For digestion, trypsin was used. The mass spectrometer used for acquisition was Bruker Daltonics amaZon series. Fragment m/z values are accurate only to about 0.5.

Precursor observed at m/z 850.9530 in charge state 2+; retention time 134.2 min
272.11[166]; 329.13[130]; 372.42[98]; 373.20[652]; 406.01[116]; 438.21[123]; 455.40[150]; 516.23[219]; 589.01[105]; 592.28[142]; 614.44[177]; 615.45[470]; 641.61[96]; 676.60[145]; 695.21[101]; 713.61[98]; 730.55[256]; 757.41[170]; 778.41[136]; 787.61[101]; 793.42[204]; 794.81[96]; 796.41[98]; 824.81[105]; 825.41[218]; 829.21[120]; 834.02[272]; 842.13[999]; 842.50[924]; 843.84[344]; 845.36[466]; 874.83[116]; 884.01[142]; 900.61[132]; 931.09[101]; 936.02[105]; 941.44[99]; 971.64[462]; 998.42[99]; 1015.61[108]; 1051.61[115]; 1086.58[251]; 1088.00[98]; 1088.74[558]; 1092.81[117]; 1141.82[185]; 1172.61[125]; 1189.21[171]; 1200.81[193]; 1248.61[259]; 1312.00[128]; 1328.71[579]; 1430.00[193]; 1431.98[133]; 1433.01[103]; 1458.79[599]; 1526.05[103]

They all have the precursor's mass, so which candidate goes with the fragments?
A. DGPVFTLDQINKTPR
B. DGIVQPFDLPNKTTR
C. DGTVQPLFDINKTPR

DGPVFTLDQINKTPR, choice A. b and y ions that find a matching peak: 13 for A, 4 for B and 9 for C.

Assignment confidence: 0.99
Peak assignments:
ion	m/z
y2	272.11
y3	373.20
b5	516.23
y5	615.45
b7	730.55
y14^2	793.42
precursor-H2O^2	842.13
b8	845.36
y8	971.64
b10	1086.58
b11	1200.81
b12	1328.71
y12	1431.98
y12+i	1433.01